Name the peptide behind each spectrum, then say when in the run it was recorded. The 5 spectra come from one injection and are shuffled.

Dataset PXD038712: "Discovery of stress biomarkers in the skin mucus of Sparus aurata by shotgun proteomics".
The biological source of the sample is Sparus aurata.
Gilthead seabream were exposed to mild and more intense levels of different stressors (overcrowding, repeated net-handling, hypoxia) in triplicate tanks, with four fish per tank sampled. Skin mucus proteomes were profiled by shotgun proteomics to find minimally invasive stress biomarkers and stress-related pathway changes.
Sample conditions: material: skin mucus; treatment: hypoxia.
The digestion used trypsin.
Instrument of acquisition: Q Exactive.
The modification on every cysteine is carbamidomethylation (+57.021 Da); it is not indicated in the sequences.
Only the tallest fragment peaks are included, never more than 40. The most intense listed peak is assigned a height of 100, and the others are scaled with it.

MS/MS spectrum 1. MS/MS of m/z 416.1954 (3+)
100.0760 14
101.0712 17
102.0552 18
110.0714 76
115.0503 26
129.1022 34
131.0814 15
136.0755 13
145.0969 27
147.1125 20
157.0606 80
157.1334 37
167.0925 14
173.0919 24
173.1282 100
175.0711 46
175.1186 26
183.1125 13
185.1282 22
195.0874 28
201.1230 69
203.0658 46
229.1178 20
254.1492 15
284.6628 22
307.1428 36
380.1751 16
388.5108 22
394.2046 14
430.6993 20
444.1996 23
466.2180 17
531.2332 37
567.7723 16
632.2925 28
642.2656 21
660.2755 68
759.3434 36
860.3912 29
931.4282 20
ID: SDIATVESHCK, probability 99%
Annotated peaks: 147.1125 is y1+ | 307.1428 is y2+ | 444.1996 is y3+ | 531.2332 is y4+ | 660.2755 is y5+ | 759.3434 is y6+ | 380.1751 is y6++ | 860.3912 is y7+ | 430.6993 is y7++ | 931.4282 is y8+ | 466.2180 is y8++ | 203.0658 is b2+ | 129.1022 is y1-H2O+ | 642.2656 is y5-H2O+ | 175.0711 is a2+ | 145.0969 is AT-CO internal | 157.1334 is IA-CO internal | 173.0919 is AT internal | 173.1282 is TV-CO internal | 183.1125 is TV-H2O internal | 185.1282 is IA internal | 201.1230 is TV internal | 229.1178 is DI internal | 102.0552 is Imm-E | 110.0714 is Imm-H
Eluted at 21.6 min

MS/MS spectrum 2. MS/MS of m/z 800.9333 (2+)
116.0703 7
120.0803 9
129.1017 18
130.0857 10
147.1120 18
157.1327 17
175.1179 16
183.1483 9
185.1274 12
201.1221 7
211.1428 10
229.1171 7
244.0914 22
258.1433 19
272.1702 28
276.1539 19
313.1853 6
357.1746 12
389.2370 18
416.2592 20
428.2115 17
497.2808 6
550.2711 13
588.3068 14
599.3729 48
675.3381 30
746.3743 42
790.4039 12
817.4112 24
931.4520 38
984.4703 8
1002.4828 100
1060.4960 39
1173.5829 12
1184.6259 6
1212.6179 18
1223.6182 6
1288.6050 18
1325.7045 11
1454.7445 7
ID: EVIRYEPDPLLEK, probability 99%
Annotated peaks: 147.1120 is y1+ | 276.1539 is y2+ | 389.2370 is y3+ | 599.3729 is y5+ | 229.1171 is b2+ | 790.4039 is b6+ | 1002.4828 is b8+ | 550.2711 is b9++ | 1212.6179 is b10+ | 1325.7045 is b11+ | 1454.7445 is b12+ | 129.1017 is y1-H2O+ | 130.0857 is y1-NH3+ | 258.1433 is y2-H2O+ | 984.4703 is b8-H2O+ | 201.1221 is a2+ | 1184.6259 is a10+ | 183.1483 is PL-CO internal | 211.1428 is PL internal
Likely also present: ALQDLENAASGDAAVR (2+, m/z 800.90): 175.1179 is y1+ | 185.1274 is b2+ | 313.1853 is b3+ | 416.2592 is y4+ | 428.2115 is b4+ | 588.3068 is y6+ | 675.3381 is y7+ | 746.3743 is y8+ | 817.4112 is y9+ | 931.4520 is y10+ | 1060.4960 is y11+ | 1173.5829 is y12+ | 1288.6050 is y13+
Eluted at 77.4 min

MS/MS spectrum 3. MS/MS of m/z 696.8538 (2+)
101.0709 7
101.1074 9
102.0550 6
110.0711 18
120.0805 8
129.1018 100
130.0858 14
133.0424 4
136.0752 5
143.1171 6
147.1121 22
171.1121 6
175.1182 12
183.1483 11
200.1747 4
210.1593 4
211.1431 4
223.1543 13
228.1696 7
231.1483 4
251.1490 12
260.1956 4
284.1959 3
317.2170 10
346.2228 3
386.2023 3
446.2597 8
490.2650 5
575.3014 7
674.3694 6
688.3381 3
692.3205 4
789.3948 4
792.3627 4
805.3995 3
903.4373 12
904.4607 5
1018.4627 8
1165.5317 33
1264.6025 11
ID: KVFDNDVEEGLK, probability 99%
Annotated peaks: 147.1121 is y1+ | 260.1956 is y2+ | 317.2170 is y3+ | 446.2597 is y4+ | 575.3014 is y5+ | 674.3694 is y6+ | 789.3948 is y7+ | 903.4373 is y8+ | 1018.4627 is y9+ | 1165.5317 is y10+ | 1264.6025 is y11+ | 228.1696 is b2+ | 490.2650 is b4+ | 129.1018 is y1-H2O+ | 130.0858 is y1-NH3+ | 210.1593 is b2-H2O+ | 211.1431 is b2-NH3+ | 101.1074 is a1+ | 200.1747 is a2+ | 688.3381 is precursor-NH3++ | 143.1171 is GL-CO internal | 171.1121 is GL internal | 102.0550 is Imm-E | 120.0805 is Imm-F
Eluted at 49.2 min

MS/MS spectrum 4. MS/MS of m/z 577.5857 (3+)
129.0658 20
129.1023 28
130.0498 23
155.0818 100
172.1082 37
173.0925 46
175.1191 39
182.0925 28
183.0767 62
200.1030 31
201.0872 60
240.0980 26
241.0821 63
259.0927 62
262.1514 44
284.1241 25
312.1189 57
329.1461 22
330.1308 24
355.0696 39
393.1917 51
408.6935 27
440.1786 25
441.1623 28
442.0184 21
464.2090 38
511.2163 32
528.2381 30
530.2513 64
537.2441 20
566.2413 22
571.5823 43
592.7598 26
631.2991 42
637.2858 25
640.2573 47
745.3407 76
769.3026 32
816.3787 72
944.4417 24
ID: QAEEAEEQANTHMSR, probability 99%
Annotated peaks: 175.1191 is y1+ | 262.1514 is y2+ | 393.1917 is y3+ | 530.2513 is y4+ | 631.2991 is y5+ | 745.3407 is y6+ | 816.3787 is y7+ | 408.6935 is y7++ | 944.4417 is y8+ | 537.2441 is y9++ | 637.2858 is y11++ | 200.1030 is b2+ | 329.1461 is b3+ | 464.2090 is y8-NH3++ | 528.2381 is y9-H2O++ | 592.7598 is y10-H2O++ | 182.0925 is b2-H2O+ | 183.0767 is b2-NH3+ | 312.1189 is b3-NH3+ | 440.1786 is b4-H2O+ | 441.1623 is b4-NH3+ | 511.2163 is b5-H2O+ | 640.2573 is b6-H2O+ | 769.3026 is b7-H2O+ | 172.1082 is a2+ | 571.5823 is precursor-H2O+++ | 173.0925 is AE-CO internal | 201.0872 is AE internal | 241.0821 is EE-H2O internal | 259.0927 is EE internal | 330.1308 is AEE internal
Eluted at 20.4 min

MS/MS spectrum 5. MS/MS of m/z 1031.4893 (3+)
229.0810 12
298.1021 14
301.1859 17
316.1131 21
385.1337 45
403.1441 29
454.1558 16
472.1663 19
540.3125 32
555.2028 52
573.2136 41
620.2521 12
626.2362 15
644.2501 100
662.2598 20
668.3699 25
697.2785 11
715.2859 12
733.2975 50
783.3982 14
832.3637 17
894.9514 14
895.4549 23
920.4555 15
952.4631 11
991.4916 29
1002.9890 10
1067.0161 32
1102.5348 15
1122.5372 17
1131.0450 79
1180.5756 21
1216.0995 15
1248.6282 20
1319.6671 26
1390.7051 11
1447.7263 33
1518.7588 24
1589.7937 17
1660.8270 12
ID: [+42.0106]-ADSSSTAAVGAAGTDGAAAAGAAGTVAHDGAPAAGPK, probability 99%
Annotated peaks: 301.1859 is y3+ | 540.3125 is y6+ | 668.3699 is y8+ | 783.3982 is y9+ | 920.4555 is y10+ | 991.4916 is y11+ | 1248.6282 is y14+ | 1319.6671 is y15+ | 1390.7051 is y16+ | 1447.7263 is y17+ | 1518.7588 is y18+ | 1589.7937 is y19+ | 1660.8270 is y20+ | 894.9514 is y22++ | 952.4631 is y23++ | 1002.9890 is y24++ | 1067.0161 is y26++ | 1102.5348 is y27++ | 1131.0450 is y28++ | 1180.5756 is y29++ | 1216.0995 is y30++ | 229.0810 is b2+ | 316.1131 is b3+ | 403.1441 is b4+ | 662.2598 is b7+ | 733.2975 is b8+ | 832.3637 is b9+ | 1122.5372 is y28-NH3++ | 298.1021 is b3-H2O+ | 385.1337 is b4-H2O+ | 472.1663 is b5-H2O+ | 573.2136 is b6-H2O+ | 644.2501 is b7-H2O+ | 715.2859 is b8-H2O+ | 895.4549 is y22++ iso1
Eluted at 87.0 min